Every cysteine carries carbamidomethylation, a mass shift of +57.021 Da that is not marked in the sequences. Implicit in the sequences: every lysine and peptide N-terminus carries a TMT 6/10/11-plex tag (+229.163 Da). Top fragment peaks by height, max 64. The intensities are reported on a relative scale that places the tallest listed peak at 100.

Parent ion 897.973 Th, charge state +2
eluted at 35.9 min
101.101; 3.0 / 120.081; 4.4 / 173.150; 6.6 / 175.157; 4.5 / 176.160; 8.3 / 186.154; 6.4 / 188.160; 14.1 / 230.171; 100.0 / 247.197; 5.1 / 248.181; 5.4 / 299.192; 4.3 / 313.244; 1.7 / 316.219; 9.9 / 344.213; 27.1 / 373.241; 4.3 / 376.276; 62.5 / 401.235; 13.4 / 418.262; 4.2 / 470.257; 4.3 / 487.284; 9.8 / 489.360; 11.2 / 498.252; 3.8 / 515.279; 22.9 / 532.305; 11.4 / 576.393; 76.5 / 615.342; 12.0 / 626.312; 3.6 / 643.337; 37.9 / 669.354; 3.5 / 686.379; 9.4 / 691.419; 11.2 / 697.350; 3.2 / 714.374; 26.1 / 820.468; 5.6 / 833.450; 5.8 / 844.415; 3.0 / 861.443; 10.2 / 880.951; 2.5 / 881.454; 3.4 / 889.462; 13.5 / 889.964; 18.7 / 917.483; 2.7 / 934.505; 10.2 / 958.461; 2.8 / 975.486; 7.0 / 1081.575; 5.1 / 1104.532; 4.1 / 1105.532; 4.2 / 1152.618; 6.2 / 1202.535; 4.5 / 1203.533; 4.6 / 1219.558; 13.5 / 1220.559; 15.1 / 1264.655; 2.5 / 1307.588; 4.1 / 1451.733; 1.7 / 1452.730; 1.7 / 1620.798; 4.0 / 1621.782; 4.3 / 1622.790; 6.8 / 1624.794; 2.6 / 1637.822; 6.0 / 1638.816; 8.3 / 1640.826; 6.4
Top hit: NGNQAFNEDSLK - 0.99
Molecular formula: C71[13C]8H125N19[15N]2O26; Calculated mass: 1793.9314 Da; Intensity explained: 82%; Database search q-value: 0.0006; Protein: Ragulator complex protein LAMTOR2 (Lamtor2, Q9JHS3); Residues: 59-70
Fragment ions: 120.081 -> F immonium; 230.171 -> whole tag; 316.219 -> a1+; 344.213 -> b1+; 373.241 -> a2+; 376.276 -> y1+; 401.235 -> b2+; 487.284 -> a3+; 489.360 -> y2+; 498.252 -> b3-NH3+; 515.279 -> b3+; 576.393 -> y3+; 615.342 -> a4+; 626.312 -> b4-NH3+; 643.337 -> b4+; 686.379 -> a5+; 691.419 -> y4+; 697.350 -> b5-NH3+; 714.374 -> b5+; 820.468 -> y5+; 833.450 -> a6+; 844.415 -> b6-NH3+; 861.443 -> b6+; 889.462 -> parent-NH3++; 889.964 -> parent-NH3++ 13C; 917.483 -> y6-NH3+; 934.505 -> y6+; 958.461 -> b7-NH3+; 975.486 -> b7+; 1081.575 -> y7+; 1104.532 -> b8+; 1105.532 -> b8+ 13C; 1152.618 -> y8+; 1202.535 -> b9-NH3+; 1203.533 -> b9-NH3+ 13C; 1219.558 -> b9+; 1220.559 -> b9+ 13C; 1451.733 -> y11+; 1452.730 -> y11+ 13C

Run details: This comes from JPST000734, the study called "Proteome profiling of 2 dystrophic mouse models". Derived from Mus musculus. Sample conditions: strain: C57BL/6 background; material: tibialis anterior muscle; health: mixed: healthy and Duchenne muscular dystrophy models; time: 16 weeks of age; multiplexed genotypes: wild type, mdx, mdx52 (3 mice each); fraction: IEF fraction 45. Digest: trypsin. Spectra from Q Exactive, fragmentation method HCD.